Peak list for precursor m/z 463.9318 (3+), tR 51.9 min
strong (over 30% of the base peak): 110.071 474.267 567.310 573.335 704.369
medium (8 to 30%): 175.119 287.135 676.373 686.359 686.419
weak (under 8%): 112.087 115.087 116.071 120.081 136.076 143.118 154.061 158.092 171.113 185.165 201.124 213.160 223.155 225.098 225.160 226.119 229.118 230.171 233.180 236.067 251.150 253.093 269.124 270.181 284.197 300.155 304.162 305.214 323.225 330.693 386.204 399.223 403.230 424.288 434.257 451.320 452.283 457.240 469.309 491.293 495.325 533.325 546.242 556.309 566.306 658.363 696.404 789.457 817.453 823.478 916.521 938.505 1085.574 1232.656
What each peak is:
- 175.119: y(1)
- 304.162: y(2)
- 403.230: y(3)
- 474.267: y(4)
- 573.335: y(5)
- 686.419: y(6)
- 823.478: y(7)
- 938.505: y(8)
- 452.283: b(1)
- 567.310: b(2)
- 704.369: b(3)
- 817.453: b(4)
- 916.521: b(5)
- 158.092: y(1)-NH3
- 287.135: y(2)-NH3
- 386.204: y(3)-NH3
- 457.240: y(4)-NH3
- 556.309: y(5)-NH3
- 686.359: b(3)-H2O
- 424.288: a(1)
- 676.373: a(3)
- 789.457: a(4)
- 143.118: int(VA-CO)
- 171.113: int(VA)
- 185.165: int(LV-CO)
- 201.124: int(VE-CO)
- 213.160: int(LV)
- 223.155: int(HL-CO)
- 225.098: int(DH-CO)
- 229.118: int(VE)
- 251.150: int(HL)
- 253.093: int(DH)
- 270.181: int(VAV)
- 284.197: int(LVA)
- 300.155: int(AVE)
- 399.223: int(VAVE)
- 110.071: imm(H)
- 112.087: imm(R-NH3)
- 120.081: imm(F)
- 305.214: cleaved tag
Rank 1: [TMTpro]-FDHLVAVER
Confidence: 99%
Backbone bonds with an ion: 8 of 8; Stretches of unproven order: none

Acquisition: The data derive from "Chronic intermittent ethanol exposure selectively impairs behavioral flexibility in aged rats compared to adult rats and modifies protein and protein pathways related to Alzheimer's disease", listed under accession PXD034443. Organism: Rattus norvegicus. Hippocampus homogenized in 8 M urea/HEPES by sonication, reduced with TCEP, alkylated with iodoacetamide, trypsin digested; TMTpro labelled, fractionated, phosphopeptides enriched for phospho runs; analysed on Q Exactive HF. Experimental condition: material: hippocampus; time: aged (70 weeks old at start); tmt mix: ethanol gavage and water gavage rats; fraction: 3. Digested with trypsin. Source instrument: Q Exactive HF.